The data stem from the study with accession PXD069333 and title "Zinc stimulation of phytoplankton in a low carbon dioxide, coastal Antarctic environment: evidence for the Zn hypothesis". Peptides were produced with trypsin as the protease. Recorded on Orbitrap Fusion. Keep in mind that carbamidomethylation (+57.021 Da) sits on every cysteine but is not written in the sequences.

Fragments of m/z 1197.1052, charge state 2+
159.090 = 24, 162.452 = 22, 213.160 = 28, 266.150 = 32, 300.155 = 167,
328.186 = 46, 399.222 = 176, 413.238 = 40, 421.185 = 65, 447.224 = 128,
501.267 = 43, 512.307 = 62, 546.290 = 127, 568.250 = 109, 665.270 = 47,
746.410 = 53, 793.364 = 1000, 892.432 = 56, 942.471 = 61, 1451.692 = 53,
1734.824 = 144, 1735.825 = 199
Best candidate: VIDALFPSVLGGTCAVPGAFGCGK
Certainty: 90%
Calculated mass: 2392.1919 Da
Mass error: +1.6 ppm
Bond coverage: 9 of 23
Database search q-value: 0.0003
Precursor neutral mass: 2392.196 Da
Order taken from the database: V1-I2, P7-A15, P17-A19, G21-K24
Peaks accounted for: {"793.364": "y8", "1735.825": "y18 iso1", "399.222": "b4", "300.155": "int IDA", "1734.824": "y18", "447.224": "int DALF", "568.250": "y5", "421.185": "y4", "512.307": "b5", "892.432": "y9", "328.186": "b3", "413.238": "int IDAL", "213.160": "b2"}